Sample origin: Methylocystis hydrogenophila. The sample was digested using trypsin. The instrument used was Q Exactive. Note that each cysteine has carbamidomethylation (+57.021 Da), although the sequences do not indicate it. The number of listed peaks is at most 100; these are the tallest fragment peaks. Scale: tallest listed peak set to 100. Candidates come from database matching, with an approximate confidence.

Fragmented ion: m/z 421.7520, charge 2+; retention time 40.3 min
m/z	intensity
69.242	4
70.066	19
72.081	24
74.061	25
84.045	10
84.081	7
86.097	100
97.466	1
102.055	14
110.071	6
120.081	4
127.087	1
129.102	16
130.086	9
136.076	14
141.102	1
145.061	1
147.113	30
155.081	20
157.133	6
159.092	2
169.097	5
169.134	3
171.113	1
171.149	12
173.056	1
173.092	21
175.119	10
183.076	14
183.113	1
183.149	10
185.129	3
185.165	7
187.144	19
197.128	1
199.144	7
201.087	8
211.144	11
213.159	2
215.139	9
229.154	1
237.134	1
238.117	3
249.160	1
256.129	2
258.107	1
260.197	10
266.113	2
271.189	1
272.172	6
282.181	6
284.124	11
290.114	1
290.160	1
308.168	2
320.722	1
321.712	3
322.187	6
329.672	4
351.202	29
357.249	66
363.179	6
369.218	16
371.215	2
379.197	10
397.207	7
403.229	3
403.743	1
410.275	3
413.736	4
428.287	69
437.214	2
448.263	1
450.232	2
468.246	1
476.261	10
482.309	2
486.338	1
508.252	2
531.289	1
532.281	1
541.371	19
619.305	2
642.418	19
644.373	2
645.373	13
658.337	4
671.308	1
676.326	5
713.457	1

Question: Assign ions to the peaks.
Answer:
- immonium P, 70.066
- immonium T, 74.061
- immonium E-H2O, 84.045
- immonium K-NH3, 84.081
- immonium L/I, 86.097
- a1, 102.055
- y1-H2O, 129.102
- y1-NH3, 130.086
- internal-AP-CO, 141.102
- y1, 147.113
- internal-LA-CO, 157.133
- internal-AP, 169.097
- a2, 173.092
- b2-H2O, 183.076
- internal-PL-CO, 183.149
- internal-LA, 185.129
- internal-TL-CO, 187.144
- internal-TL-H2O, 197.128
- b2, 201.087
- internal-PL, 211.144
- internal-TL, 215.139
- y2, 260.197
- y5++, 271.189
- internal-LAP, 282.181
- b3-H2O, 284.124
- y6++, 321.712
- y3, 357.249
- b4-H2O, 397.207
- y4-H2O, 410.275
- y4, 428.287
- b5-H2O, 468.246
- y5, 541.371
- y6, 642.418
- y7, 713.457

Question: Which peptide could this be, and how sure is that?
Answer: EATLAPLK (very strong, 99%)

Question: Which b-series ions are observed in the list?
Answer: b2.

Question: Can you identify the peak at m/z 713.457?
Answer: m/z 713.457 is labelled y7, which refers to the last 7 residues (ATLAPLK), charge 1+.

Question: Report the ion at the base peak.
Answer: The peak at m/z 86.097 is immonium L/I: the immonium ion of leucine or isoleucine.

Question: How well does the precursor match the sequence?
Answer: The error is -1.7 ppm relative to the theoretical m/z of 421.7527.